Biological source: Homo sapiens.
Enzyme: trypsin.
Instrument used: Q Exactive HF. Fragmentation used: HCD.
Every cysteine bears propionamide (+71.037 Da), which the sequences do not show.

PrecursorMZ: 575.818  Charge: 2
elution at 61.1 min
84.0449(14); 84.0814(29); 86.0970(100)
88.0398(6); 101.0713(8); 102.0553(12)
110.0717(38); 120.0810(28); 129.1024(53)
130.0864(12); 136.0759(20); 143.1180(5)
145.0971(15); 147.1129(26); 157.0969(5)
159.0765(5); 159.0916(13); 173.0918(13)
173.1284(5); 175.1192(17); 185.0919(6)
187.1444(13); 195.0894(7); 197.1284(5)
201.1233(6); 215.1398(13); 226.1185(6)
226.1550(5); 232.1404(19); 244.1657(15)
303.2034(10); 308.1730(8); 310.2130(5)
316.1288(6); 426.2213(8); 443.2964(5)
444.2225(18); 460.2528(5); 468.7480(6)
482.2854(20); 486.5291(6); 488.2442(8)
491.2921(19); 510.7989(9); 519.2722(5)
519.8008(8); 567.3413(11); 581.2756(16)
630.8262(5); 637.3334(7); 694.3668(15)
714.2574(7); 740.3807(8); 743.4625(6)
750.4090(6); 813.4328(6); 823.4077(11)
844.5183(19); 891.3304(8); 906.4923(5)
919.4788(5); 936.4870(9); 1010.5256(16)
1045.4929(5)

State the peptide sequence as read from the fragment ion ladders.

The precursor at m/z 575.818, charge 2+, has a neutral mass of 1149.621 Da.

y ladder, starting at 19.018 for water plus a proton, read from the C-terminus:
y1 175.1192: +156.1014 = R
y2 232.1404: +57.0212 = G
y4 444.2225: +212.0821 = a gap that may be D + P (this step gives no order)
y5 581.2756: +137.0531 = H
y6 694.3668: +113.0912 = L/I
y7 823.4077: +129.0409 = E
y8 936.4870: +113.0793 = L/I
The whole peptide (MH+) lies 214.14 above the last y ion, matching a gap that may be L/I + T (this step gives no order)

Reading from the N-terminal end, the b series starts at a proton (1.007):
b2 215.1398: +214.1325 = a gap that may be L/I + T (this step gives no order)
b? 919.4788: +704.3390 = a gap that this step does not resolve
Whole peptide (MH+, less water) minus the last b ion: 213.14 = a gap that may be G + R (this step gives no order)

The steps fix <214.1325>LELH<212.0821>GR, where a mass stands for residues that they leave open. Leu and Ile weigh the same, so both are written L.

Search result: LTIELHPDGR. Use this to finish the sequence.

LT weighs 214.132, for the gap of 214.1325.
PD weighs 212.080, for the gap of 212.0821.
Peptide mass: 1149.614 Da (calculated).

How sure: high
Annotation: {"84.0449": "E-H2O immonium", "86.0970": "L/I immonium", "88.0398": "D immonium", "102.0553": "E immonium", "110.0717": "H immonium", "175.1192": "y1", "187.1444": "a2", "197.1284": "b2-H2O", "215.1398": "b2", "232.1404": "y2", "310.2130": "b3-H2O", "444.2225": "y4", "460.2528": "b8++", "468.7480": "y8++", "519.2722": "y9++", "581.2756": "y5", "694.3668": "y6", "823.4077": "y7", "919.4788": "b8", "936.4870": "y8"}